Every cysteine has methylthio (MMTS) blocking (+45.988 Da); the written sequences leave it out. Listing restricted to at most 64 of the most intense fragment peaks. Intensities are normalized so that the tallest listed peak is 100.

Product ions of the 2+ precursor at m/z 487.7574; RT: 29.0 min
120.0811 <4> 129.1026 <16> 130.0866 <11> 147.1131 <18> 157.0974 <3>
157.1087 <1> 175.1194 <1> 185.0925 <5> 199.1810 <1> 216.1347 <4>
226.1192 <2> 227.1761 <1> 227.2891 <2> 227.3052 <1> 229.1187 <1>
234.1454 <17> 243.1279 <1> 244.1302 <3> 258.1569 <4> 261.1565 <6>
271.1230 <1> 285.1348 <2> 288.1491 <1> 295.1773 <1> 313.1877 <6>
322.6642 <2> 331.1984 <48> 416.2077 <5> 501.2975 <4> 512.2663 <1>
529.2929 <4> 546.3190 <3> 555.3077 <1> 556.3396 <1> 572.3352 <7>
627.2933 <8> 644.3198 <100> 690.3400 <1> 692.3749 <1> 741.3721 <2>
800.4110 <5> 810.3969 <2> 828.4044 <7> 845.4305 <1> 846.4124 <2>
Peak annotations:
mz,ion
147.1131,y1
234.1454,y2
331.1984,y3
288.1491,b2
416.2077,b3
529.2929,b4
644.3198,b5
322.6642,b5 2+
741.3721,b6
828.4044,b7
129.1026,y1-H2O
130.0866,y1-NH3
216.1347,y2-H2O
313.1877,y3-H2O
271.1230,b2-NH3
512.2663,b4-NH3
627.2933,b5-NH3
810.3969,b7-H2O
501.2975,a4
800.4110,a7
157.0974,internal PS-CO
185.0925,internal PS
229.1187,internal LD
Call: RMQLDPSK, secure, 99%
Formula: C40H71N13O13S; Matched intensity: 85%; Backbone bonds with an ion: 6 of 7; Neutral mass: 973.500 Da; Order taken from the database: R1-M2

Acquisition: The sample was sourced from Arabidopsis thaliana. Sample conditions: strain: Col-0; material: seedlings, 7-day-old; extract: streptavidin pull-down of biotinylated proteins, on-bead trypsin digest. The enzyme used for digestion was trypsin. How were the spectra acquired? On Orbitrap Exploris 480, using HCD.